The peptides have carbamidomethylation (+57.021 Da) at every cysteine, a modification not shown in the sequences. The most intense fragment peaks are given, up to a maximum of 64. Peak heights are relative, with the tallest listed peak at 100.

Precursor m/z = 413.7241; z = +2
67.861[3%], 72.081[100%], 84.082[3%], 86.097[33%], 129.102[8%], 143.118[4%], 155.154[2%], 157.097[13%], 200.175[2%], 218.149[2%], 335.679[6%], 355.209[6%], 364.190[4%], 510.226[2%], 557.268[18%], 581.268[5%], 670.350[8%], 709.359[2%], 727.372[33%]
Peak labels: 72.081 immonium V, 727.372 y7, 86.097 immonium L/I, 557.268 y5, 157.097 b2, 129.102 a2, 670.350 y6, 355.209 y3, 335.679 y6++, 364.190 y7++, 84.082 immonium K-NH3, 218.149 y2, 709.359 y7-H2O
Possible identities:
#1 VGLSDHAK - very strong, 99%
Chemical formula: C35H59N11O12
Calculated monoisotopic mass: 825.4345 Da
Cleavages seen: 5 of 7
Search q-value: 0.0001
Protein match: Methionine import ATP-binding protein MetN 1 (metN1, Q88RL5)
Location: 129-136
Organism: Pseudomonas putida
Precursor neutral mass: 825.434 Da

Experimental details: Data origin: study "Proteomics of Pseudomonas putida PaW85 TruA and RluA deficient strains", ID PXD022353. Origin (species): Pseudomonas putida KT2440. Conditions of this sample: strain: PaW85 (KT2440 isogenic); material: whole cells; genotype: rluA deletion; medium: M9 glucose + casamino acids; time: mid-log phase. Protease for the digest: trypsin. The mass spectrometer was LTQ Orbitrap XL.